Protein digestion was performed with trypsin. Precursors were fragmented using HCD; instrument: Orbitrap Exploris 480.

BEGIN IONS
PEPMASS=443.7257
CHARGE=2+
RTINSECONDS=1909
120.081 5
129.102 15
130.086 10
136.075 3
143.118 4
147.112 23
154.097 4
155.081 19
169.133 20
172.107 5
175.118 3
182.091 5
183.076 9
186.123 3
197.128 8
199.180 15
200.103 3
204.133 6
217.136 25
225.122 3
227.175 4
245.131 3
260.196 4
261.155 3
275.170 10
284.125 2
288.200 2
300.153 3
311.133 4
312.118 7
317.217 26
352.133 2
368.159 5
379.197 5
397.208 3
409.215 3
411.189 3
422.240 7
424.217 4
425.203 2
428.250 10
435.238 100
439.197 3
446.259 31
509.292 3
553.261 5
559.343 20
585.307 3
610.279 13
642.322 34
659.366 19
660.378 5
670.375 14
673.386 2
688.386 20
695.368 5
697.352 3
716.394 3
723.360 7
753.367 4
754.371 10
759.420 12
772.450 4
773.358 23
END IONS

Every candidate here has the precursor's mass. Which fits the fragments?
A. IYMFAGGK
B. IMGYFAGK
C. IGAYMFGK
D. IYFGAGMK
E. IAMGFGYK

Option B, IMGYFAGK.

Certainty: confident, 99%
Peak assignments: 120.081 imm(F); 129.102 y1-H2O; 130.086 y1-NH3; 136.075 imm(Y); 147.112 y1; 186.123 y2-H2O; 204.133 y2; 217.136 a2; 245.131 b2; 275.170 y3; 352.133 int. MGY; 368.159 int. GYF; 422.240 y4; 439.197 int. GYFA; 642.322 y6; 773.358 y7